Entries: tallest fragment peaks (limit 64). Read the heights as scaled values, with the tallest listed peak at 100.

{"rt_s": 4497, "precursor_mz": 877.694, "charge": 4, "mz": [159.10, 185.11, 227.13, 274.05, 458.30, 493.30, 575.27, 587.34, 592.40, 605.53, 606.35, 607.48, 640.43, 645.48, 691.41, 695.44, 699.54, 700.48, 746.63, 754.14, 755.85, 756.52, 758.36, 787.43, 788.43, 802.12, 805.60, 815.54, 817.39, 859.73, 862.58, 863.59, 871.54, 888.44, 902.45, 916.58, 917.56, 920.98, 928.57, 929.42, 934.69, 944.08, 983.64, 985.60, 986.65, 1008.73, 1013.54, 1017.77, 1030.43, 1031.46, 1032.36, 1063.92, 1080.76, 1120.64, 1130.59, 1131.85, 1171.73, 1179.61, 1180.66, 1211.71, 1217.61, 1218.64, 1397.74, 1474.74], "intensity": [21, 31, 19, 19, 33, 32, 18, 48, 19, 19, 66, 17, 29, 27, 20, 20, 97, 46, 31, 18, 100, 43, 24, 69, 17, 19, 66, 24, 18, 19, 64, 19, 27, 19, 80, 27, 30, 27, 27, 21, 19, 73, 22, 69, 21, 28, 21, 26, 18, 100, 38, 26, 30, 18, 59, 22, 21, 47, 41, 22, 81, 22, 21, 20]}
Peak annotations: 185.11 y1 +R(+10.01); 458.30 y3 +C(+57.02)L; 587.34 y4 +E; 787.43 y6 +SL; 902.45 y7 +D; 1031.46 y8 +E; 1130.59 y9 +V; 1217.61 y10 +S; 1474.74 y13 +GSL; 645.48 b6; 758.36 b7 +L; 871.54 b8 +L; 985.60 b9 +N; 493.30 b9²⁺; 1211.71 b11 +PE; 606.35 b11²⁺; 1397.74 b12 +W; 699.54 b12²⁺; 755.85 b13²⁺ +L; 805.60 b14²⁺ +V; 862.58 b15²⁺ +N; 944.08 b16²⁺ +Y; 1017.77 b17²⁺ +F; 1013.54 y8-H2O; 1008.73 b17-H2O²⁺; 159.10 imm. W; 788.43 y6 13C; 986.65 b9 13C; 1032.36 y8 13C; 1218.64 y10 13C
Rank 1: AVVHTHLLNPEWLVNYFGSLSVEDSLEC(+57.02)LR(+10.01), 99%
Mods: carbamidomethylation on C28 and a heavy SILAC label on R30
Elemental formula: C152[13C]6H241N37[15N]4O47S
Intensity explained: 63%
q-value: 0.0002
Precursor neutral mass: 3506.747 Da

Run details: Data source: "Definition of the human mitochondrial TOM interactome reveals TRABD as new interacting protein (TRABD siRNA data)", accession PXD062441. Species of origin: Homo sapiens. Sample details: strain: HEK293 Flp-In T-REx; material: whole cell lysate; medium: SILAC DMEM high glucose with 10% dialyzed FBS; time: 72 h after siRNA transfection; silac mix: TRABD siRNA versus non-targeting siRNA. Protease for the digest: trypsin. Recorded with HCD fragmentation (instrument: Orbitrap Ascend). MS2 resolution: low (0.5 m/z tolerance).